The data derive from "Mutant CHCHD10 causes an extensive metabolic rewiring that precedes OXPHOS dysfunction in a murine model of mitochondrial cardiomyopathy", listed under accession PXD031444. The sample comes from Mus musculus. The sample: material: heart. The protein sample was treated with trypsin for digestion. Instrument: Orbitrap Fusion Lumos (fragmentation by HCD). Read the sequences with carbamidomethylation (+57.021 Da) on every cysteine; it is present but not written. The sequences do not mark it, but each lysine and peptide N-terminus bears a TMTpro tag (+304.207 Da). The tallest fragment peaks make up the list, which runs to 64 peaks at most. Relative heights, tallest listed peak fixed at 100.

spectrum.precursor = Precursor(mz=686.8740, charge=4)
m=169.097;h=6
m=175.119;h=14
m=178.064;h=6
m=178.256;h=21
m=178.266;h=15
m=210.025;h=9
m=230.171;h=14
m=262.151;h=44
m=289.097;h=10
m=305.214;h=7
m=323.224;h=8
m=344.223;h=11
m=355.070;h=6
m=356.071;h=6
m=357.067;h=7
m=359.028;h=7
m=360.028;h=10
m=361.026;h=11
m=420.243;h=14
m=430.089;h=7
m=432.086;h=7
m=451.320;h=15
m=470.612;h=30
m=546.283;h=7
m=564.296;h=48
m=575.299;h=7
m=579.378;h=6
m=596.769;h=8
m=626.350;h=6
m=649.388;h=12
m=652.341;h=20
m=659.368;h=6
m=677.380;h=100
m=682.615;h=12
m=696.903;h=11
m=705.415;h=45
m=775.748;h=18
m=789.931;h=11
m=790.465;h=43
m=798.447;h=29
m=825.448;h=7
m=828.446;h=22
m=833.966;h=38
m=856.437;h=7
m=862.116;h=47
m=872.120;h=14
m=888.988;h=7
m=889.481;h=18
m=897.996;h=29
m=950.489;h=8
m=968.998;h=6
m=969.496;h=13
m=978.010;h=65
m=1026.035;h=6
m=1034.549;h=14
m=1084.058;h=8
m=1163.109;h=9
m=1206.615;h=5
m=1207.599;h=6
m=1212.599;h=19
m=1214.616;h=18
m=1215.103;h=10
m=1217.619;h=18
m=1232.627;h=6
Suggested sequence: DGSLICQAGEPGKYRIESR (almost certain)
Modifications: only the fixed ones
Chemical formula: C105[13C]14H196N30[15N]4O37S
Calculated mass: 2743.4572 Da
Mass error: +3.5 ppm
Share of listed intensity explained: 67%
Backbone bonds with an ion: 11 of 18
Protein: Myomesin 2 (Myom2, Q14BI5)
Organism: Mus musculus
Order not fixed by the main ion series: G2-S3, P11-E17
Labelled peaks: 175.119 [y1], 262.151 [y2], 289.097 [int(CQ)], 305.214 [tag ion], 420.243 [b1], 470.612 [y9^3], 546.283 [b3-18], 564.296 [b3], 649.388 [a4], 652.341 [y14^3], 659.368 [b4-18], 677.380 [b4], 682.615 [prec-17^4], 696.903 [y9-17^2], 705.415 [y9^2], 775.748 [y18^3], 789.931 [y11-17^2], 790.465 [b5], 798.447 [y11^2], 825.448 [y12-17^2], 828.446 [b17^3], 833.966 [y12^2], 888.988 [y13-18^2], 889.481 [y13-17^2], 897.996 [y13^2], 950.489 [b6], 968.998 [y14-18^2], 969.496 [y14-17^2], 978.010 [y14^2], 1026.035 [y15-17^2], 1034.549 [y15^2], 1206.615 [b9]